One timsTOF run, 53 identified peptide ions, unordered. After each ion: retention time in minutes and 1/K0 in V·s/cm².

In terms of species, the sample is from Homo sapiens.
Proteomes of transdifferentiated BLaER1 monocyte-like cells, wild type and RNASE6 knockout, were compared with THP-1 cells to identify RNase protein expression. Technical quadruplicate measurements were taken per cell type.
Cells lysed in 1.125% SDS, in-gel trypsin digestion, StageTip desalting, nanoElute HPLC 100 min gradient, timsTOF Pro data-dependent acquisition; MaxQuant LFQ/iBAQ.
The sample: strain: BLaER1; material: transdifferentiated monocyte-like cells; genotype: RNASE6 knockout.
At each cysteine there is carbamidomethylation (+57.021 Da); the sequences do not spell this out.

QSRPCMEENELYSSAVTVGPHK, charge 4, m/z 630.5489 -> 1/K0 0.910, RT 44.2 min
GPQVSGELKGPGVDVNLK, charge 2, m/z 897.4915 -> 1/K0 1.163, RT 48.3 min
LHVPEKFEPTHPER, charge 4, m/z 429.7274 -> 1/K0 0.777, RT 23.2 min
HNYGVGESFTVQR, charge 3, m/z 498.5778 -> 1/K0 0.819, RT 31.1 min
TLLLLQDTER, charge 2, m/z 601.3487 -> 1/K0 0.917, RT 60.1 min
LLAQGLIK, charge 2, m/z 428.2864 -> 1/K0 0.785, RT 43.8 min
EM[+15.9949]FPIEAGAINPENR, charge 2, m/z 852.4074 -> 1/K0 1.057, RT 60.4 min
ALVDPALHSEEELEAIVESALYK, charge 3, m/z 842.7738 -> 1/K0 0.974, RT 93.0 min
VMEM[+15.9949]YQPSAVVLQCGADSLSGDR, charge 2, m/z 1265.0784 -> 1/K0 1.291, RT 70.8 min
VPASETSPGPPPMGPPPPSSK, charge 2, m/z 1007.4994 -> 1/K0 1.126, RT 37.6 min
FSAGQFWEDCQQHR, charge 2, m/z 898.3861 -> 1/K0 1.115, RT 50.5 min
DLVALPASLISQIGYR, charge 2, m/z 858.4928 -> 1/K0 1.087, RT 90.7 min
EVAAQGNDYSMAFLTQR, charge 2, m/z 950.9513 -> 1/K0 1.124, RT 67.2 min
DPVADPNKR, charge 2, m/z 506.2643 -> 1/K0 0.861, RT 6.0 min
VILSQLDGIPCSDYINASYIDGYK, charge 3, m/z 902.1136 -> 1/K0 1.003, RT 85.1 min
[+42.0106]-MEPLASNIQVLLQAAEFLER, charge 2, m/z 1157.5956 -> 1/K0 1.256, RT 77.4 min
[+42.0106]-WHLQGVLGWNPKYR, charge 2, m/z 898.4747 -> 1/K0 1.098, RT 64.9 min
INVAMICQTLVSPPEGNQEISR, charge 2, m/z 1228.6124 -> 1/K0 1.279, RT 78.0 min
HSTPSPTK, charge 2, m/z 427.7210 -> 1/K0 0.774, RT 5.2 min
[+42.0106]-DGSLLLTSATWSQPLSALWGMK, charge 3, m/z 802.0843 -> 1/K0 0.934, RT 72.0 min
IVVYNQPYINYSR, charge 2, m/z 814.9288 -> 1/K0 1.046, RT 54.9 min
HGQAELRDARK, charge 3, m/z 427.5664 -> 1/K0 0.745, RT 14.6 min
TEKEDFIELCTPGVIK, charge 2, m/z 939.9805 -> 1/K0 1.135, RT 65.0 min
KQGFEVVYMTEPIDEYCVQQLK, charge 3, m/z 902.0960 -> 1/K0 0.975, RT 81.3 min
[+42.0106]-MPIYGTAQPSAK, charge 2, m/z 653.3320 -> 1/K0 0.972, RT 89.3 min
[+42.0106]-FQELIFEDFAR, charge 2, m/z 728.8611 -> 1/K0 0.997, RT 92.2 min
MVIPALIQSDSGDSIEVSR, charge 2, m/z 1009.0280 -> 1/K0 1.143, RT 76.8 min
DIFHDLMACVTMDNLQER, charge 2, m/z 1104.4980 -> 1/K0 1.214, RT 90.9 min
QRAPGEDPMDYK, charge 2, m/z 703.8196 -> 1/K0 0.956, RT 17.9 min
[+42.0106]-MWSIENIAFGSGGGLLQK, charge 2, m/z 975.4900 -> 1/K0 1.144, RT 94.2 min
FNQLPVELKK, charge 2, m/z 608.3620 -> 1/K0 0.919, RT 37.3 min
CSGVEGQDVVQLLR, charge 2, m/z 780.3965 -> 1/K0 1.018, RT 65.4 min
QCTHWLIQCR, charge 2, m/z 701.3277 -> 1/K0 0.994, RT 30.3 min
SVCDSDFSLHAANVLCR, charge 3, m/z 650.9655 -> 1/K0 0.843, RT 60.4 min
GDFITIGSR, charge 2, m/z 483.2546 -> 1/K0 0.815, RT 43.6 min
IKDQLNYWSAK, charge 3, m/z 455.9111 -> 1/K0 0.791, RT 34.1 min
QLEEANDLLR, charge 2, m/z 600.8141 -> 1/K0 0.903, RT 43.0 min
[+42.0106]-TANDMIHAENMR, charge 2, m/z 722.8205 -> 1/K0 0.996, RT 28.7 min
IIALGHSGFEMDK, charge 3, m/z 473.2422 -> 1/K0 0.772, RT 49.0 min
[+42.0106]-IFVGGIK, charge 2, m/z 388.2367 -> 1/K0 0.742, RT 68.5 min
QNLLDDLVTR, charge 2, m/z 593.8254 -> 1/K0 0.917, RT 70.8 min
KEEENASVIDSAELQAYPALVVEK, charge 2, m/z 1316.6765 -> 1/K0 1.381, RT 73.2 min
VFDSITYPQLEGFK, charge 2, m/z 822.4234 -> 1/K0 1.051, RT 77.0 min
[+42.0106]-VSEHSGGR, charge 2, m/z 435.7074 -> 1/K0 0.787, RT 11.2 min
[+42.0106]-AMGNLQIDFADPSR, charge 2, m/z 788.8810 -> 1/K0 1.013, RT 75.7 min
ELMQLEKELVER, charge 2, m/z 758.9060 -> 1/K0 1.027, RT 42.5 min
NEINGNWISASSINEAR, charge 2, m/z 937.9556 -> 1/K0 1.094, RT 61.1 min
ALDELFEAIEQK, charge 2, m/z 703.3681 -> 1/K0 0.979, RT 83.2 min
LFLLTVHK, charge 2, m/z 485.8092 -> 1/K0 0.852, RT 49.0 min
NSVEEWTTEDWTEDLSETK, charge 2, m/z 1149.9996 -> 1/K0 1.235, RT 77.4 min
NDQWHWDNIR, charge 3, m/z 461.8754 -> 1/K0 0.744, RT 44.5 min
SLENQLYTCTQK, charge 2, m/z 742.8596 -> 1/K0 1.016, RT 36.1 min
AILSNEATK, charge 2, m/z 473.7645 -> 1/K0 0.813, RT 12.3 min